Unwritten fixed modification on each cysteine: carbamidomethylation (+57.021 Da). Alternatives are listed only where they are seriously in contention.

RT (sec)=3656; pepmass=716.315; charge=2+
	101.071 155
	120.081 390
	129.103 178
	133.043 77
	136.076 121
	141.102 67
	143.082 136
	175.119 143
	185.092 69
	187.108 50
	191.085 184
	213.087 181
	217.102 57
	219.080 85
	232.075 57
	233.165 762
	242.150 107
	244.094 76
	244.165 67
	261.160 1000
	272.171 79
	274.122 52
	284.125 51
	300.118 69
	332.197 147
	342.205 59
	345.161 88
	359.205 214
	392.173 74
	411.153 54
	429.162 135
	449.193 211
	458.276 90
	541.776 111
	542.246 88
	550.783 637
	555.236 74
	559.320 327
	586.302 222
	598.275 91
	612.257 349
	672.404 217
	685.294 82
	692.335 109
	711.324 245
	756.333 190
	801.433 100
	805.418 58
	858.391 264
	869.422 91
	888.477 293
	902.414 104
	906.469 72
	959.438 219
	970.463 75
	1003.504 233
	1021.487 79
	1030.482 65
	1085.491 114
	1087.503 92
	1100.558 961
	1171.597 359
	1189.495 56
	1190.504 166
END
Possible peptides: {"SMQDTLADM[Oxidation]FTR": "probable"}
Chemical formula: C58H94N16O22S2; Matched intensity: 17%; Bonds covered: 7 of 11
Peak assignments:
175.119: y1 +R
685.294: y5
756.333: y6 +A
869.422: y7 +L
970.463: y8 +T
1085.491: y9 +D
219.080: b2 +SM
692.335: y6-CH4SO
805.418: y7-CH4SO
906.469: y8-CH4SO
1021.487: y9-CH4SO
598.275: y10-H2O^2
191.085: a2
101.071: imm Q
120.081: imm F
Another precursor seems to contribute: FLAPDSEITVSPR [z=2] - b2 261.160, y2 272.171, b3 332.197, y3 359.205, y5 559.320, y6 672.404, y8 888.477, y9 1003.504, y10 1100.558, y11 1171.597

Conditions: The protease used was trypsin. Measured on Q Exactive HF-X (HCD).